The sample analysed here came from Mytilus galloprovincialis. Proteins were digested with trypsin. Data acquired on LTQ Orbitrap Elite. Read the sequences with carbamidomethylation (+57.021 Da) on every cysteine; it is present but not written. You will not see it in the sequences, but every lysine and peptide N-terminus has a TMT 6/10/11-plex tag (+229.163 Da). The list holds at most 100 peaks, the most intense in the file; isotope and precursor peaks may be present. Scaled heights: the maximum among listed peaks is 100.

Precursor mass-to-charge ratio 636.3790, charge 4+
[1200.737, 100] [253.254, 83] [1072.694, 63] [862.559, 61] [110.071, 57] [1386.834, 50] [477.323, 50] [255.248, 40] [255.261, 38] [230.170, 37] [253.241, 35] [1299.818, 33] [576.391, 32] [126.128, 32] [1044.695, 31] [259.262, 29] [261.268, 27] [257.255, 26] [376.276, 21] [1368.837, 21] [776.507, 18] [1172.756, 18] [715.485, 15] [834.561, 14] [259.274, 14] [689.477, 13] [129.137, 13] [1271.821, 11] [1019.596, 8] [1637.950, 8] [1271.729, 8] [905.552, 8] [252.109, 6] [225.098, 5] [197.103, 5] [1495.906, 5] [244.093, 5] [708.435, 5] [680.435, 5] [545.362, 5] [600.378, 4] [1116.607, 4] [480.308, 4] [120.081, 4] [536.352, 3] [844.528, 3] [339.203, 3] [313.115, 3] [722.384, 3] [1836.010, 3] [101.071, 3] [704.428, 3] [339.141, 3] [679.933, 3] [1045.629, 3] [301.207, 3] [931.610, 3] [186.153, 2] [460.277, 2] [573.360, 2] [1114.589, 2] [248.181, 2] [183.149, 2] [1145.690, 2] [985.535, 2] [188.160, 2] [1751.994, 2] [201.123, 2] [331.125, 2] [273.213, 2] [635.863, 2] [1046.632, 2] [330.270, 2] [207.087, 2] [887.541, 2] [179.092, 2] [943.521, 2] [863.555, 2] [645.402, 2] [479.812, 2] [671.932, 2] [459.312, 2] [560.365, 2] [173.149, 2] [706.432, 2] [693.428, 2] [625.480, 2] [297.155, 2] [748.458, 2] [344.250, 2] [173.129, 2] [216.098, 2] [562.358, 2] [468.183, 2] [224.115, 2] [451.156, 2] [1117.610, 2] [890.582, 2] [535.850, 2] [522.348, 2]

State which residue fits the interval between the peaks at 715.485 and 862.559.
Taking the difference yields 147.074, in agreement with phenylalanine (F), residue mass 147.068.

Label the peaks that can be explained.
| m/z | ion |
|---|---|
| 376.276 | y1 |
| 477.323 | y2 |
| 576.391 | y3 |
| 689.477 | y4 |
| 776.507 | y5 |
| 905.552 | y6 |
| 1019.596 | y7 |
| 301.207 | b1 |
| 715.485 | b3 |
| 862.559 | b4 |
| 480.308 | b5^2 |
| 1072.694 | b6 |
| 1299.818 | b8 |
| 1637.950 | b11 |
| 459.312 | y2-18 |
| 887.541 | y6-18 |
| 1368.837 | b9-18 |
| 1836.010 | b13-18 |
| 273.213 | a1 |
| 834.561 | a4 |
| 1044.695 | a6 |
| 1271.821 | a8 |
| 173.129 | int. SL-28 |
| 197.103 | int. SH-28 |
| 201.123 | int. SL |
| 207.087 | int. SH-18 |
| 216.098 | int. NE-28 |
| 224.115 | int. HN-28 |
| 225.098 | int. SH |
| 244.093 | int. NE |
| 252.109 | int. HN |
| 313.115 | int. NES-18 |
| 331.125 | int. NES |
| 339.141 | int. SHN |
| 339.203 | int. PIQ |
| 468.183 | int. SHNE |
| 562.358 | int. GKF |
| 101.071 | immonium Q |
| 110.071 | immonium H |
| 120.081 | immonium F |
| 230.170 | whole tag |
| 126.128 | tag reporter |
| 129.137 | tag reporter |
| 863.555 | b4 M+1 |

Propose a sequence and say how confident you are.
AGKFPIQVSHNESLVTK [0.99]

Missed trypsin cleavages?
1, namely after K3.

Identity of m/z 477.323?
The identity of the m/z 477.323 peak is y2: the last 2 residues (TK), charge 1+.